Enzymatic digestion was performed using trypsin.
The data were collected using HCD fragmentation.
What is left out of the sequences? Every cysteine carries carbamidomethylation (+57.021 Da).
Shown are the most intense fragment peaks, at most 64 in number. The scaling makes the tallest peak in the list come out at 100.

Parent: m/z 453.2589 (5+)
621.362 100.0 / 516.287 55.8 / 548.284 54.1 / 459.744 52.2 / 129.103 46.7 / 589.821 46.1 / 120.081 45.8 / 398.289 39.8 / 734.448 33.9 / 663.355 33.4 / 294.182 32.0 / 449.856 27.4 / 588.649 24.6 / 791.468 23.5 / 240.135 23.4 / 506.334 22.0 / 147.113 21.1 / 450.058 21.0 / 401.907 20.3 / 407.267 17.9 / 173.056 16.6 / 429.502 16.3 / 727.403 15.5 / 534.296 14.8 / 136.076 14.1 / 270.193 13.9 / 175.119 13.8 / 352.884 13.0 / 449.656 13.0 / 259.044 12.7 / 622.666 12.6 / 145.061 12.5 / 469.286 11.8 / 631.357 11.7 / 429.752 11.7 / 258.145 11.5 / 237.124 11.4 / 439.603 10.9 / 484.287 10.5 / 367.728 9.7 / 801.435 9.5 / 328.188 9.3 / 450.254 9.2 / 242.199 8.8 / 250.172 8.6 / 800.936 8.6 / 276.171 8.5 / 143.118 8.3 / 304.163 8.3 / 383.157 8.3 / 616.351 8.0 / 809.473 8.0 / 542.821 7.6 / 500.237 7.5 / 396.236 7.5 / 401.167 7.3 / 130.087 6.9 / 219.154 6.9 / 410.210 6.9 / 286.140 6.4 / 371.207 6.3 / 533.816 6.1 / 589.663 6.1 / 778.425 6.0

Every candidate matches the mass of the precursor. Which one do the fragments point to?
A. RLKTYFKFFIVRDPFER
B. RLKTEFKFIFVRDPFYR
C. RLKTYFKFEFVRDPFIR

A, i.e. RLKTYFKFFIVRDPFER. The b and y ions that match come to 19 for A, 5 for B and 13 for C.

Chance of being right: 0.99
Assigned peaks:
120.08 → imm. F
136.08 → imm. Y
175.12 → y1
242.20 → a2
250.17 → b4(2+)
270.19 → b2
276.17 → FK internal
304.16 → y2
371.21 → VRD internal
396.24 → b6-H2O(2+)
398.29 → b3
410.21 → y6(2+)
449.66 → p-H2O(5+)
449.86 → p-NH3(5+)
450.06 → p-NH3(5+) iso1
450.25 → p-NH3(5+) iso2
459.74 → y7(2+)
469.29 → b7(2+)
484.29 → IVRD internal
516.29 → y8(2+)
533.82 → b8-H2O(2+)
534.30 → y12(3+)
542.82 → b8(2+)
548.28 → y4
588.65 → y13(3+)
589.82 → y9(2+)
616.35 → b9(2+)
663.36 → y10(2+)
727.40 → y11(2+)
800.94 → y12(2+)
801.44 → y12(2+) iso1
809.47 → b6